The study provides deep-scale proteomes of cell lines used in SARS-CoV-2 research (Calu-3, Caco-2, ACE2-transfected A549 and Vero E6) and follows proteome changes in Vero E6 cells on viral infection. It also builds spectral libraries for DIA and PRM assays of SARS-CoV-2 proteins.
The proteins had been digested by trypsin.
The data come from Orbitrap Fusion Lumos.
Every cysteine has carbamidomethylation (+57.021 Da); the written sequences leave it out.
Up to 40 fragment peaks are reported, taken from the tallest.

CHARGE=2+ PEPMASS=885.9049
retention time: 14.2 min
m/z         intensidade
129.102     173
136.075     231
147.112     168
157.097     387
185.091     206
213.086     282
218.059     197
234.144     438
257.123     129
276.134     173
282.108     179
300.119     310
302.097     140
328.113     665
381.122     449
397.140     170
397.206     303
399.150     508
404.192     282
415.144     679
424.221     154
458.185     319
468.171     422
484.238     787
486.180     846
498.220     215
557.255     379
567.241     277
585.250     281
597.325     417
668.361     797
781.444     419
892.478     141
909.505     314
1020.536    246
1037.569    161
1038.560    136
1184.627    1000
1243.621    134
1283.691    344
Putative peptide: CGYFYLEFAETGSVK, 0.90
Elemental formula: C82H115N17O25S
Monoisotopic mass: 1769.7971 Da
Precursor mass error: -1.0 ppm
Matched intensity: 15%
Bonds covered: 5 of 14
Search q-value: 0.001
Neutral mass: 1769.795 Da
Order not fixed by the main ion series: C1-G2, Y5-L6, E7-V14
Annotation:
- y1-H2O, 129.102
- Imm-Y, 136.075
- y1, 147.112
- b2, 218.059
- b3, 381.122
- y9 2+, 484.238
- y11, 1243.621